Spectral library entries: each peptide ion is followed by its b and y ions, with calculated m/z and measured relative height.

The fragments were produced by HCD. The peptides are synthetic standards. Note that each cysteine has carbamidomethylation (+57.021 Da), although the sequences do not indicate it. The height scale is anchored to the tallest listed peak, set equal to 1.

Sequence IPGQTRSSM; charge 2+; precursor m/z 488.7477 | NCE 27
211.14, 0.020 b2;
432.21, 1.000 y8^2;
581.27, 0.030 y5;
709.33, 0.020 y6;
766.35, 0.180 y7;
863.40, 0.180 y8

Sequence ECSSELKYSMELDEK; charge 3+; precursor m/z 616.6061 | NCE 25
147.11, 0.070 y1;
276.16, 0.210 y2;
290.08, 0.100 b2;
382.68, 0.060 y6^2;
391.18, 0.090 y3;
426.19, 0.030 y7^2;
504.27, 0.130 y4;
507.73, 0.040 y8^2;
571.77, 0.200 y9^2;
593.19, 0.010 b5;
628.32, 0.260 y10^2;
633.31, 0.290 y5;
692.84, 0.120 y11^2;
736.35, 0.350 y12^2;
764.35, 0.240 y6;
779.87, 1.000 y13^2;
834.37, 0.010 b7;
851.38, 0.230 y7;
859.88, 0.070 y14^2;
1014.44, 0.200 y8;
1142.54, 0.020 y9

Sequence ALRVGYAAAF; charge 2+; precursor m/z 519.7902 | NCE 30
166.09, 1.000 y1;
237.12, 0.490 y2;
308.16, 0.020 y3;
341.23, 0.050 b3;
366.21, 0.110 b7^2;
401.73, 0.190 b8^2;
437.25, 0.030 b9^2;
440.30, 0.010 b4;
497.32, 0.010 b5;
660.38, 0.070 b6;
731.42, 0.320 b7;
802.46, 0.840 b8;
854.45, 0.020 y8;
873.49, 0.560 b9

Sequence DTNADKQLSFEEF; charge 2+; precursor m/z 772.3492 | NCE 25
166.09, 0.973 y1;
217.08, 0.243 b2;
295.13, 0.622 y2;
331.12, 0.297 b3;
402.16, 0.378 b4;
424.17, 0.324 y3;
443.72, 0.054 b8^2;
487.23, 0.162 b9^2;
517.19, 0.216 b5;
560.77, 0.162 b10^2;
571.24, 0.216 y4;
625.29, 0.459 b11^2;
645.28, 0.108 b6;
658.27, 0.162 y5;
689.81, 0.189 b12^2;
771.36, 0.081 y6;
773.34, 0.324 b7;
886.43, 1.000 b8;
899.41, 0.027 y7;
973.46, 0.622 b9;
1027.51, 0.081 y8;
1120.53, 0.432 b10;
1142.54, 0.189 y9;
1213.57, 0.135 y10;
1249.57, 0.567 b11;
1327.62, 0.054 y11;
1378.61, 0.135 b12

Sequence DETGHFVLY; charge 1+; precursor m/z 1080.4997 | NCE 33
245.08, 0.020 b2;
295.17, 0.030 y2;
403.15, 0.020 b4;
540.20, 0.820 b5;
678.36, 0.040 y5;
687.27, 1.000 b6;
735.38, 0.020 y6;
786.34, 0.600 b7;
836.43, 0.020 y7;
899.43, 0.210 b8

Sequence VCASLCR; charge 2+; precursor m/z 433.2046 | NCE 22
175.12, 0.020 y1;
260.11, 0.370 b2;
331.14, 0.070 b3;
335.15, 0.030 y2;
383.67, 0.470 y6^2;
448.23, 0.060 y3;
535.27, 0.290 y4;
606.30, 1.000 y5;
766.33, 0.240 y6

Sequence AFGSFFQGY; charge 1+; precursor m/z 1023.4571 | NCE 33
182.08, 0.260 y1;
219.11, 0.360 b2;
239.10, 0.050 y2;
276.13, 1.000 b3;
363.17, 0.440 b4;
367.16, 0.220 y3;
510.23, 0.380 b5;
514.23, 0.090 y4;
657.30, 0.110 b6;
785.36, 0.050 b7;
842.38, 0.080 b8

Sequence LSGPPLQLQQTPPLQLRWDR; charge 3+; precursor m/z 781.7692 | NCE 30
175.12, 0.172 y1;
201.12, 0.109 b2;
258.14, 0.047 b3;
355.20, 0.031 b4;
437.24, 0.031 y6^2;
452.25, 0.031 b5;
542.31, 0.031 y8^2;
565.33, 0.047 b6;
590.83, 0.328 y9^2;
641.36, 0.172 y10^2;
693.39, 0.047 b7;
705.39, 0.156 y11^2;
769.42, 0.312 y12^2;
825.96, 0.469 y13^2;
873.47, 0.031 y6;
889.99, 0.375 y14^2;
946.53, 0.203 y15^2;
986.55, 0.078 y7;
995.06, 1.000 y16^2;
1043.58, 0.219 y17^2;
1072.09, 0.328 y18^2;
1115.61, 0.406 y19^2;
1163.64, 0.047 b11

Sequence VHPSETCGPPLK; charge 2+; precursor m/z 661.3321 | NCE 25
237.13, 0.690 b2;
454.30, 0.020 y4;
543.27, 0.130 y10^2;
611.80, 0.100 y11^2;
772.40, 0.020 y7;
988.48, 0.020 y9;
1085.53, 1.000 y10